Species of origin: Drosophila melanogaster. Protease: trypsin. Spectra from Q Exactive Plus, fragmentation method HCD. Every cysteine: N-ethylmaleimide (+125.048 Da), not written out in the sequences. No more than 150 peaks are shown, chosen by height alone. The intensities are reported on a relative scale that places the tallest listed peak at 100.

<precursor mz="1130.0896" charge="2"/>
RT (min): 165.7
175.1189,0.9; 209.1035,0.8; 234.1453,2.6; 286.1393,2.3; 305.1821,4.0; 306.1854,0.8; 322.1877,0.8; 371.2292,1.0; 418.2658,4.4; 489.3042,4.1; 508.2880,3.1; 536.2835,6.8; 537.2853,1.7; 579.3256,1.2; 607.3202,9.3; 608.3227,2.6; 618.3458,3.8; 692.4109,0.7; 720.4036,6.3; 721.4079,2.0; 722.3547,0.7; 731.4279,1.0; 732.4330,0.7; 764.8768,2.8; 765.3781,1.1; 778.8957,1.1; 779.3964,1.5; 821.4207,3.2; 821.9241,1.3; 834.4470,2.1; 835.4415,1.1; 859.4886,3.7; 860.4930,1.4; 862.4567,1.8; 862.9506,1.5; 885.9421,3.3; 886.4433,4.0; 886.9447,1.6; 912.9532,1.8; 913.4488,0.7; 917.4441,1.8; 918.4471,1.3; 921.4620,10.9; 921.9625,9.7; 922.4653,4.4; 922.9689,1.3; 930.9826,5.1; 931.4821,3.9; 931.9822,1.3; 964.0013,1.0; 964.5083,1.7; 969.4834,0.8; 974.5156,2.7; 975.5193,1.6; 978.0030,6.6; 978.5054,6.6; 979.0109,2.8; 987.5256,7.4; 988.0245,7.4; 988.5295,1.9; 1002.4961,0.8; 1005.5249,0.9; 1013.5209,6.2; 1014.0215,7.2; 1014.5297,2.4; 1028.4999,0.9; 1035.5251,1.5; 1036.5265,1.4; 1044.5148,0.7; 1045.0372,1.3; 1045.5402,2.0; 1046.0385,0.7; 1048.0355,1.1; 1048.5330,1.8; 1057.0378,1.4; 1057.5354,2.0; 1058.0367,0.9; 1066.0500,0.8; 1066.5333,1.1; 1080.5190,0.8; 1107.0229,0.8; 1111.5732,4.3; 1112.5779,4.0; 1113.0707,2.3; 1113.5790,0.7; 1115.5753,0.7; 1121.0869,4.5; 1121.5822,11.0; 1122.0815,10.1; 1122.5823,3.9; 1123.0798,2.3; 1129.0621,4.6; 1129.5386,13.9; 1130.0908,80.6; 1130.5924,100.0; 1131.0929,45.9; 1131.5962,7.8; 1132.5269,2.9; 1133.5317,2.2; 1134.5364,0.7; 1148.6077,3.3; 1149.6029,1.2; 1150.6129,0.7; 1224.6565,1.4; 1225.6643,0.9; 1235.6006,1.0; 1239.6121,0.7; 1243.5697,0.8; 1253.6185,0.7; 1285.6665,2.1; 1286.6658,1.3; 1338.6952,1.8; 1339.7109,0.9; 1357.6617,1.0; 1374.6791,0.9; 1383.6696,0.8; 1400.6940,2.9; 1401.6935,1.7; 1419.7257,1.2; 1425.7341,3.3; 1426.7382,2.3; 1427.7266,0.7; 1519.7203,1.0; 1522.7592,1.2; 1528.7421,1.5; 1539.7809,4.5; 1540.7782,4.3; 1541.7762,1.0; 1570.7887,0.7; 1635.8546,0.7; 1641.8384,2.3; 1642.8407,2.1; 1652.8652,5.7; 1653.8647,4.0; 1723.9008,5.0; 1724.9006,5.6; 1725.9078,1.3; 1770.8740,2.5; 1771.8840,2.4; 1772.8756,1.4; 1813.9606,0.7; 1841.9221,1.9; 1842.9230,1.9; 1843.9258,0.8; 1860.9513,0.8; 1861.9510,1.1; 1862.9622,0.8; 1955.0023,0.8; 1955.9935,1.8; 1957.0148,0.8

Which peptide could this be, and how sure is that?
VADLHALNSNLHDQIEALASK (confident, 99%)

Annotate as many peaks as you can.
234.1453	y2
305.1821	y3
418.2658	y4
489.3042	y5
618.3458	y6
731.4279	y7
859.4886	y8
974.5156	y9
1111.5732	y10
1224.6565	y11
1338.6952	y12
1425.7341	y13
1539.7809	y14
1652.8652	y15
1723.9008	y16
862.4567	y16^2
1860.9513	y17
930.9826	y17^2
987.5256	y18^2
1045.0372	y19^2
286.1393	b3
536.2835	b5
607.3202	b6
720.4036	b7
834.4470	b8
1035.5251	b10
1148.6077	b11
1285.6665	b12
1400.6940	b13
1528.7421	b14
764.8768	b14^2
1641.8384	b15
821.4207	b15^2
1770.8740	b16
885.9421	b16^2
1841.9221	b17
1955.0023	b18
978.0030	b18^2
1013.5209	b19^2
1057.0378	b20^2
1522.7592	y14-NH3
1383.6696	b13-NH3
912.9532	b17-NH3^2
969.4834	b18-NH3^2
1048.0355	b20-H2O^2
1048.5330	b20-NH3^2
508.2880	a5
579.3256	a6
692.4109	a7
1121.0869	parent-H2O^2
1121.5822	parent-NH3^2
1130.0908	parent^2
209.1035	int. HA
322.1877	int. LHA
306.1854	y3 13C
537.2853	b5 13C
608.3227	b6 13C
721.4079	b7 13C
732.4330	y7 13C
765.3781	b14^2 13C
821.9241	b15^2 13C
860.4930	y8 13C
862.9506	y16^2 13C
886.4433	b16^2 13C
886.9447	b16^2 13C2
913.4488	b17-NH3^2 13C
931.4821	y17^2 13C
931.9822	y17^2 13C2
975.5193	y9 13C
978.5054	b18^2 13C
979.0109	b18^2 13C2
988.0245	y18^2 13C
988.5295	y18^2 13C2
1014.0215	b19^2 13C
1014.5297	b19^2 13C2
1036.5265	b10 13C
1045.5402	y19^2 13C
1046.0385	y19^2 13C2
1057.5354	b20^2 13C
1058.0367	b20^2 13C2
1112.5779	y10 13C
1113.5790	y10 13C2
1122.0815	parent-NH3^2 13C
1122.5823	parent-NH3^2 13C2
1123.0798	parent-NH3^2 13C3
1130.5924	parent^2 13C
1131.0929	parent^2 13C2
1131.5962	parent^2 13C3
1149.6029	b11 13C
1150.6129	b11 13C2
1225.6643	y11 13C
1286.6658	b12 13C
1401.6935	b13 13C
1426.7382	y13 13C
1540.7782	y14 13C
1541.7762	y14 13C2
1642.8407	b15 13C
1653.8647	y15 13C
1724.9006	y16 13C
1725.9078	y16 13C2
1771.8840	b16 13C
1772.8756	b16 13C2
1842.9230	b17 13C
1843.9258	b17 13C2
1861.9510	y17 13C
1862.9622	y17 13C2
1955.9935	b18 13C

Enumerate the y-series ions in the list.
y2, y3, y4, y5, y6, y7, y8, y9, y10, y11, y12, y13, y14, y15, y16, y17, y18 and y19.

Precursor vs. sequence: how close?
The calculated value is m/z 1130.0900, and the resulting error is -0.4 ppm.